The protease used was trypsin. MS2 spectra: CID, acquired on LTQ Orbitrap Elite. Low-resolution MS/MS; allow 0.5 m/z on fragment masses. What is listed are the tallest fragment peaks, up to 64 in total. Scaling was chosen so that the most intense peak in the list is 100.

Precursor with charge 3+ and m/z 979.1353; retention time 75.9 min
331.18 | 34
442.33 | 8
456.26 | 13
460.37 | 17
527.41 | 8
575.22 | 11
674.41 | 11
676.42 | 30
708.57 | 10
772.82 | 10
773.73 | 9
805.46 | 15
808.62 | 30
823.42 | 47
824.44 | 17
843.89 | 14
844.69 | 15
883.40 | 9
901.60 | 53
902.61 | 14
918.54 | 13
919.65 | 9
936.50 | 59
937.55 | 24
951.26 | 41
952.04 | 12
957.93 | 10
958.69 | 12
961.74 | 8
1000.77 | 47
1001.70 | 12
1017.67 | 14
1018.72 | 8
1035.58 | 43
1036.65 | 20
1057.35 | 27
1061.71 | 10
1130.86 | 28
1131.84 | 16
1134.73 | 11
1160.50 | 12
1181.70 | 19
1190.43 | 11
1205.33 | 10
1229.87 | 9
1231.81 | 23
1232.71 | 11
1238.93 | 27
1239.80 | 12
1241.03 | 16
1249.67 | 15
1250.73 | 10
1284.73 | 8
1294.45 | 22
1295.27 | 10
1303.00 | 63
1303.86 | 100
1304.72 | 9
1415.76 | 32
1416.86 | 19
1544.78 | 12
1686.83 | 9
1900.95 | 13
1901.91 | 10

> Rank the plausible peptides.
ADVGIAM(+15.99)GGLGSDAAIEAADVVLM(+15.99)TDEPSK
How sure: 99%

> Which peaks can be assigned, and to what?
331.18 = y3+, 442.33 = y4-H2O+, 456.26 = b5+, 460.37 = y4+, 527.41 = b6+, 575.22 = y5+, 674.41 = b7+, 676.42 = y6+, 708.57 = b16++, 772.82 = b17++, 805.46 = y7-H2O+, 808.62 = b18++ or y15-H2O++, 823.42 = y7+, 824.44 = y7+ M+1, 901.60 = b20++ or b10+, 918.54 = y8-H2O+, 919.65 = y8-H2O+ M+1, 936.50 = y8+, 937.55 = y8+ M+1, 951.26 = b21++, 958.69 = b11+, 1000.77 = b22++, 1035.58 = y9+, 1036.65 = y9+ M+1, 1057.35 = b23++, 1130.86 = b24++, 1134.73 = y10+, 1160.50 = b13+, 1205.33 = y24++, 1229.87 = b26-H2O++, 1238.93 = b26++, 1241.03 = y25++, 1249.67 = y11+, 1250.73 = y11+ M+1, 1303.00 = b27++, 1415.76 = b16+, 1416.86 = b16+ M+1, 1544.78 = b17+, 1686.83 = b19+, 1900.95 = b21+, 1901.91 = b21+ M+1

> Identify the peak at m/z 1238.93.
The identity of the m/z 1238.93 peak is b26++: the first 26 residues (ADVGIAMGGLGSDAAIEAADVVLMTD), charge 2+.